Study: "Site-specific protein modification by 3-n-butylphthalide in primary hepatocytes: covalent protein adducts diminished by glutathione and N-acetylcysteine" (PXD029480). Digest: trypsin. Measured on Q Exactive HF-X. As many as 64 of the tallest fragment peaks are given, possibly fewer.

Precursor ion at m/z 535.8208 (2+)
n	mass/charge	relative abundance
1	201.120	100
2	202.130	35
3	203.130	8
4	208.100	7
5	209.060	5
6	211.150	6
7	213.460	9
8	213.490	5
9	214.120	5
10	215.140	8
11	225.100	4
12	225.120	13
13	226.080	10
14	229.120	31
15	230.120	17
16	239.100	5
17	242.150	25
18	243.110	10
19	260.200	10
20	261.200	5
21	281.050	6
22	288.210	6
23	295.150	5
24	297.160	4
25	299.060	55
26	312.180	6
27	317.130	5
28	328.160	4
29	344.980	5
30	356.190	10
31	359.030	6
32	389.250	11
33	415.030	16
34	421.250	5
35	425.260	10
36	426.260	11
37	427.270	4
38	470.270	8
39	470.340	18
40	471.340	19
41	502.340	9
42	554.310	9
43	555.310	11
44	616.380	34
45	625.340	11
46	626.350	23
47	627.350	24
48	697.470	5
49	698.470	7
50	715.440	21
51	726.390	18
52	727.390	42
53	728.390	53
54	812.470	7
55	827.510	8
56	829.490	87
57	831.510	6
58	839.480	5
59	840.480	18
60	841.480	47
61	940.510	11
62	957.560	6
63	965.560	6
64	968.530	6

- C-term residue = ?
  That is arginine (R).

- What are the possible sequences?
  LQNVNITLR
Estimated confidence: 99%
Lower-ranked matches: none

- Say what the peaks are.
  389.25	y3+
502.34	y4+
616.38	y5+
715.44	y6+
829.49	y7+
957.56	y8+
242.15	b2+
356.19	b3+
812.47	y7-NH3+
940.51	y8-NH3+
470.27	y8-H2O++
225.12	b2-NH3+
328.16	internal NVN

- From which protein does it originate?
  Prohibitin 1 (Phb1, P67779), residues 85 to 93 (not unique: other genes encoding it, 3).

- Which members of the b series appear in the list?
  b2 and b3.

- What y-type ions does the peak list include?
  y3, y4, y5, y6, y7 and y8.